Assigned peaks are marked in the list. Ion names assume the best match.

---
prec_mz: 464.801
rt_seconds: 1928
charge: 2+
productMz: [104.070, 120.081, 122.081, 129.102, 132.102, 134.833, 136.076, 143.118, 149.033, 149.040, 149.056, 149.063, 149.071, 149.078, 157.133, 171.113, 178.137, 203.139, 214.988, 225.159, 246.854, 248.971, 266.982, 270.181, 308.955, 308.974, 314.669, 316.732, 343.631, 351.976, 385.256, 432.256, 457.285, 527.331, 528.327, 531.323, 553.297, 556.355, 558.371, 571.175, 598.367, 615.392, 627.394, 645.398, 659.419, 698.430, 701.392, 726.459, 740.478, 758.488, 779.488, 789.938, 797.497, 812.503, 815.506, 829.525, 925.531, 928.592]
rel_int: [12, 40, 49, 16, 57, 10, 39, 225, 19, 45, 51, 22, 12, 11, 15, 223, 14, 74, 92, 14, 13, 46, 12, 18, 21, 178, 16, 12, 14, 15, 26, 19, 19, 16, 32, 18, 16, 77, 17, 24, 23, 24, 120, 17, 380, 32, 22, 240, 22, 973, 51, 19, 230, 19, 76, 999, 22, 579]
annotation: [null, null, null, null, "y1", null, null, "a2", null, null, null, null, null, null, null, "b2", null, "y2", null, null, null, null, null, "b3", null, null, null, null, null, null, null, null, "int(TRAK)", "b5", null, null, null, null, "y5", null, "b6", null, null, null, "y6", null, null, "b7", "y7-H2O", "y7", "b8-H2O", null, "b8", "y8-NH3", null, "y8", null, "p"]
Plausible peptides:
1. VAVTRAKAL (very high, 99%)
Mods: none
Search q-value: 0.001
Protein's organism: Homo sapiens
Measured neutral mass: 927.587 Da
Order not fixed by the main ion series: none

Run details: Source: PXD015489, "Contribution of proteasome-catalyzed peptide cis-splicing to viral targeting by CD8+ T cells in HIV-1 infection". The sample derives from Homo sapiens. The sample: strain: CD4.221 HLA-C*03:03 transfectant; material: B cell line cells; treatment: HIV-1 NL4-3 infection; extract: HLA class I-bound peptides (W6/32 immunoprecipitation). Data were acquired on peptides that had not been treated with a protease. The spectra were recorded on Orbitrap Fusion Lumos.